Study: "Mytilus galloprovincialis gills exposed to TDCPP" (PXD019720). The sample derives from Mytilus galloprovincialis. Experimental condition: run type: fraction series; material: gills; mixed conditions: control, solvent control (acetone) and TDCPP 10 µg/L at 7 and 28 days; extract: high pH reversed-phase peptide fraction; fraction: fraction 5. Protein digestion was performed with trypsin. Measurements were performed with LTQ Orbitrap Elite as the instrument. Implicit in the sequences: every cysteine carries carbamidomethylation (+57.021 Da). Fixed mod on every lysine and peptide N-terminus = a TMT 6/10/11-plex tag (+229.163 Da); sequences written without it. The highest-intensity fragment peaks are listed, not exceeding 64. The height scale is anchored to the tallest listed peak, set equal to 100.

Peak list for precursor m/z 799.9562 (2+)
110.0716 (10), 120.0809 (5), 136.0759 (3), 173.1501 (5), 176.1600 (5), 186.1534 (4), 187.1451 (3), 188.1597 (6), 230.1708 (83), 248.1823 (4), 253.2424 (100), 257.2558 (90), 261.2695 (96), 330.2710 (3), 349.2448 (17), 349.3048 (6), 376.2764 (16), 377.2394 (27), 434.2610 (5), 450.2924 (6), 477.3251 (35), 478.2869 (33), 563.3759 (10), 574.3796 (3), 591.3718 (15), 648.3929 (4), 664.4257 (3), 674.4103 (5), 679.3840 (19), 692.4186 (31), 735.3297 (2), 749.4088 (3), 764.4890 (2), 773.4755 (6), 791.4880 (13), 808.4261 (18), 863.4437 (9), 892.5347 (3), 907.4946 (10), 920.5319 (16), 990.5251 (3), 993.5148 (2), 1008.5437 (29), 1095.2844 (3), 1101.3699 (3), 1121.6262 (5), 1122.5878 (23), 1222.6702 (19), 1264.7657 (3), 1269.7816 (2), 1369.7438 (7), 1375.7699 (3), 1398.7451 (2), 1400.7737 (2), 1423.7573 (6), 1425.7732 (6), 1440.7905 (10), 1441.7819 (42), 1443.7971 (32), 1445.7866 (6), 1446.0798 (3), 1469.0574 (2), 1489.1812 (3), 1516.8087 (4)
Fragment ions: 230.17 = intact tag | 477.33 = y2 | 478.29 = b2 | 692.42 = b4 | 1008.54 = y7 | 377.24 = b1 | 1122.59 = b8 | 1222.67 = y9 | 679.38 = y4 | 808.43 = y5 | 349.24 = a1 | 376.28 = y1 | 920.53 = b6 | 591.37 = b3 | 791.49 = b5 | 563.38 = a3 | 907.49 = y6 | 773.48 = b5-H2O | 450.29 = a2 | 674.41 = b4-H2O | 1121.63 = y8 | 120.08 = immonium F | 892.53 = a6 | 990.53 = y7-H2O | 664.43 = a4
Best match: FTITVESDTK, 99%
Formula: C66[13C]8H121N13[15N]2O23
Theoretical neutral mass: 1597.8969 Da
Error: +0.6 ppm
Intensity explained: 47%
Source protein: Uncharacterized protein (MGAL_10B091240, A0A8B6BMA1)
Taxon: Mytilus galloprovincialis
Residues whose order the peaks leave open: S7-D8